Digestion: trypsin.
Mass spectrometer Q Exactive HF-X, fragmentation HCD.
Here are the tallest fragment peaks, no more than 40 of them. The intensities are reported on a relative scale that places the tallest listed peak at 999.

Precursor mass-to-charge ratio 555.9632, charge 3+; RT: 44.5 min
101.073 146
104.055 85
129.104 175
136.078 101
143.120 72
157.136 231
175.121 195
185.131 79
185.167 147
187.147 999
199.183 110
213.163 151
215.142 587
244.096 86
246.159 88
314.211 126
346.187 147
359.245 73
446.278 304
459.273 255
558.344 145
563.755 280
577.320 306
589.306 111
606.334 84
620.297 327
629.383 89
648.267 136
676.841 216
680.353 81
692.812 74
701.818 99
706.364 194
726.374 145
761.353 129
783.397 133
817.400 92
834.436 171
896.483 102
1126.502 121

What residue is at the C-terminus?
Arginine (R).

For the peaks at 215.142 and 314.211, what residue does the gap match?
The residue mass of valine (V) is 99.068, which matches the gap of 99.069.

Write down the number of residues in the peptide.
Length: 15 residues.

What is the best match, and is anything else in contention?
TLVLIGNGHIDENDR (prob. 0.99)

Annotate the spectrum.
mz,ion
187.147,a2
215.142,b2
620.297,y11^2
563.755,y10^2
676.841,y12^2
175.121,y1
213.163,internal-LV
185.167,internal-LV-CO
726.374,y13^2
648.267,y5
761.353,y6
314.211,b3
1126.502,y10
244.096,internal-EN
680.353,b13-NH3^2